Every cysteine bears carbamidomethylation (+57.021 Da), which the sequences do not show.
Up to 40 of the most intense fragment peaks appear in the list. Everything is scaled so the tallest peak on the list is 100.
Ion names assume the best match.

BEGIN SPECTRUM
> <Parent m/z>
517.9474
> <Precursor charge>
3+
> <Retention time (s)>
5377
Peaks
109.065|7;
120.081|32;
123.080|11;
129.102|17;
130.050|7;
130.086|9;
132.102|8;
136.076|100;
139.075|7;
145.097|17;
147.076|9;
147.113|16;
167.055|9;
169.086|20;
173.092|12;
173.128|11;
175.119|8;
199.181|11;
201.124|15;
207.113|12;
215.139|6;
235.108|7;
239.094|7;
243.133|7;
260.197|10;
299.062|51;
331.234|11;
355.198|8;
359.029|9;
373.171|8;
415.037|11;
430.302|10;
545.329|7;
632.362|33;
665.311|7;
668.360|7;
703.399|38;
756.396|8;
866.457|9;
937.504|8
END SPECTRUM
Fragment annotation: 147.113 y1, 260.197 y2, 331.234 y3, 430.302 y4, 545.329 y5, 632.362 y6, 703.399 y7, 866.457 y8, 937.504 y9, 173.092 b2, 129.102 y1-H2O, 130.086 y1-NH3, 355.198 b4-H2O, 668.360 b7-H2O, 145.097 a2, 173.128 internal-SL-CO, 201.124 internal-SL, 207.113 internal-AY-CO, 215.139 internal-LE-CO, 235.108 internal-AY, 243.133 internal-LE, 373.171 internal-ASDV, 136.076 Y immonium
Proposed peptide: TASLLEAYASDVALK
Assignment confidence: 99%
PTMs: none; Formula: C69H114N16O24; Mass error: +0.8 ppm; Share of listed intensity explained: 63%; Backbone bonds with an ion: 10 of 14; Protein match: glutamate--tRNA ligase (GL50803_0086681, A8BEZ0)

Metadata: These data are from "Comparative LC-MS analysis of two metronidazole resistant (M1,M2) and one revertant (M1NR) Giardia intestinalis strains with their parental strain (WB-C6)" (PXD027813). The sample was sourced from Giardia lamblia ATCC 50803. Digest: trypsin. Setup: Q Exactive Plus, HCD.